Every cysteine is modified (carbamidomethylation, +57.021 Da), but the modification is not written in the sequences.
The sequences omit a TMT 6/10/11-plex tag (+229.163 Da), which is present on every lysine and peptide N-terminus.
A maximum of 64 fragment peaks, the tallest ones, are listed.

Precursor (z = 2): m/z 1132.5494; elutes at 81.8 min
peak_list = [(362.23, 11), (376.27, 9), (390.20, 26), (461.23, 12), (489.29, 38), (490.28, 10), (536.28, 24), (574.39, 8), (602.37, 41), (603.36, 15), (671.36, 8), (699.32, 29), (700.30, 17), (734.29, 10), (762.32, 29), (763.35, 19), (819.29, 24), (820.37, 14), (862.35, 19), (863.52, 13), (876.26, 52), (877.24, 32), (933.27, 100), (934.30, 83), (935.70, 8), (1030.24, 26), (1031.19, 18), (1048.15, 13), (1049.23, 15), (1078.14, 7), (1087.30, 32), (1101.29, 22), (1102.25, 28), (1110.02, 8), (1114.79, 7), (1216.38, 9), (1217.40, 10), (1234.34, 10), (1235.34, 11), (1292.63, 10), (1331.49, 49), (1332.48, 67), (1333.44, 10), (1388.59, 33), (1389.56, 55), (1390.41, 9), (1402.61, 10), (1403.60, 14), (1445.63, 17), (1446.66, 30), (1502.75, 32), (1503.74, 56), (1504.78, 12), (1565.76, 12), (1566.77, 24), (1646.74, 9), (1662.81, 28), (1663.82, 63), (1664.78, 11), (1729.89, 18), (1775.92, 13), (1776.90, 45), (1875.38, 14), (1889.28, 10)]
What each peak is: y1 (376.27); y2 (536.28); y3 (699.32); y4 (862.35); y5 (933.27); y8 (1234.34); y10 (1388.59); y11 (1445.63); y12 (1502.75); y13 (1662.81); y14 (1775.92); b1 (390.20); b2 (489.29); b3 (602.37); b4 (762.32); b5 (819.29); b6 (876.26); b10 (1216.38); b11 (1331.49); b12 (1402.61); b13 (1565.76); a1 (362.23); a2 (461.23); a3 (574.39); a4 (734.29); b8 or y6-H2O (1030.24); b2 isotope (490.28); b3 isotope (603.36); y3 isotope (700.30); b5 isotope (820.37); b6 isotope (877.24)
Proposed peptide: CVICGGPGVSDAYYCK 99%
PTMs: only the fixed ones
Molecular formula: C92[13C]8H156N22[15N]2O29S3
Backbone bonds with an ion: 13 of 15
From protein: PHD finger-like domain-containing protein 5A (PHF5A, Q7RTV0)
Taxon: Homo sapiens
Observed mass: 2263.084 Da
Order not shown by the fragments: P7-G8, V9-S10

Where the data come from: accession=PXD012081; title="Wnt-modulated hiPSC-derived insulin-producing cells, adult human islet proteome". The sample derives from Homo sapiens. Cells and islets lysed, FASP digestion, TMT 11-plex labelling, offline basic pH reversed-phase fractionation into 12 fractions; nanoLC (Accucore C18, 2.5 h gradient) on Orbitrap Fusion with multi-notch SPS-MS3 quantification. Sample conditions: run type: fraction series; material: hiPSC-derived pancreatic endocrine cells and adult pancreatic islets (mixed in TMT pool); extract: basic pH reversed-phase peptide fraction. Protease used: trypsin. Tandem mass spectra were obtained on Orbitrap Fusion by means of CID fragmentation. The fragment scans are low resolution (about ±0.5 m/z).